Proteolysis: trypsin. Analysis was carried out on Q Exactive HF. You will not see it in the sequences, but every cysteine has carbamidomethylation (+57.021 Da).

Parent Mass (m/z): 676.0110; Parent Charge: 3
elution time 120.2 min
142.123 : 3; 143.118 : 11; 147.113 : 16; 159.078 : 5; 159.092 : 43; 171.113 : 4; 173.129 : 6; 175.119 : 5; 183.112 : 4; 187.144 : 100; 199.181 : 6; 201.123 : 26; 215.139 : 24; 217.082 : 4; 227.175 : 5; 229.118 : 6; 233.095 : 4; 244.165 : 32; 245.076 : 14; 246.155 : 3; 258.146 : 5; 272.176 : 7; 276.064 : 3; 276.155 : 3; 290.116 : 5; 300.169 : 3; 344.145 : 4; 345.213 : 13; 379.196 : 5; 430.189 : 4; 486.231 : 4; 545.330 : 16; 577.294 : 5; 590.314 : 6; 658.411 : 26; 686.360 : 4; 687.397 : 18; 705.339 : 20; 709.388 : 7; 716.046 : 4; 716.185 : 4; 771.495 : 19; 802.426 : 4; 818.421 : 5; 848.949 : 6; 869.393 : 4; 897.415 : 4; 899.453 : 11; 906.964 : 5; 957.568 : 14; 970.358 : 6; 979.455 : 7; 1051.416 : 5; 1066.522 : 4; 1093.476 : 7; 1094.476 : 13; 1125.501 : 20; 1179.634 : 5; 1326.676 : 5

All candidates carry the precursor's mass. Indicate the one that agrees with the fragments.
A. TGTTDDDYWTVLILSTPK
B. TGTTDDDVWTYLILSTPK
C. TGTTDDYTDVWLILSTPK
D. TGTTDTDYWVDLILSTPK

TGTTDDYTDVWLILSTPK, choice C.

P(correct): 90%
Ions assigned: 147.113 is y1, 244.165 is y2, 345.213 is y3, 545.330 is y5, 658.411 is y6, 771.495 is y7, 957.568 is y8, 159.078 is b2, 970.358 is b9, 709.388 is y12-H2O++, 1051.416 is b10-H2O, 159.092 is W immonium